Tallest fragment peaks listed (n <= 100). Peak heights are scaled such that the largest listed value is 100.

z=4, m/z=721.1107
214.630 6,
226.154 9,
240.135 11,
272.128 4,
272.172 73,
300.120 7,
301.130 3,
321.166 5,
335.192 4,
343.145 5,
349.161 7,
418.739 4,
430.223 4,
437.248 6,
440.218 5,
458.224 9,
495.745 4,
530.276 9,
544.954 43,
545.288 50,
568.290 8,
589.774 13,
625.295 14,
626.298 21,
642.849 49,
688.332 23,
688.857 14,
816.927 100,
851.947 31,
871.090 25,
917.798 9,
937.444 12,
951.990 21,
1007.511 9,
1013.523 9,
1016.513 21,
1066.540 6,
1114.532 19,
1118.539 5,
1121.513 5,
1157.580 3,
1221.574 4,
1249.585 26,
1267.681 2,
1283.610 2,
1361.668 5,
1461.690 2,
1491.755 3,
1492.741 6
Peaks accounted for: 226.15 internal-PK; 272.17 y2; 343.15 b4; 349.16 internal-PGGH; 437.25 internal-PGGPK; 458.22 b11-H2O++; 495.75 b12++; 530.28 y10++; 544.95 y16+++; 545.29 y16+++ iso1; 568.29 b6; 589.77 b14++; 625.30 b15++; 642.85 y12++; 816.93 y16++; 1157.58 y25++; 1249.59 b15
Call: MPGGPKPGGGPGMGAPGGHPKPPHRGGGEPR - 90%
Mods: none
Theoretical neutral mass: 2880.4137 Da
Precursor error: +0.0 ppm
Intensity explained: 58%
Backbone bonds with an ion: 8 of 30
From protein: Splicing factor, proline- and glutamine-rich (Sfpq, Q8VIJ6)
Protein's organism: Mus musculus
Stretches of unproven order: M1-G4, P5-K6, P7-G12, M13-G14, P16-H19, P20-K21, P22-E29, P30-R31

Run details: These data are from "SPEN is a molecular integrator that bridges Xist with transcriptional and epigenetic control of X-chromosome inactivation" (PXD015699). Organism(s): Mus musculus. Nuclear extracts from 50 million cells, sonication and Benzonase digestion, overnight GFP-trap magnetic agarose immunoprecipitation, five washes. Sample conditions: material: nuclear extract; extract: GFP-trap immunoprecipitate. The proteins were cleaved with trypsin. The mass spectrometer used was Q Exactive HF-X, with HCD as the fragmentation method.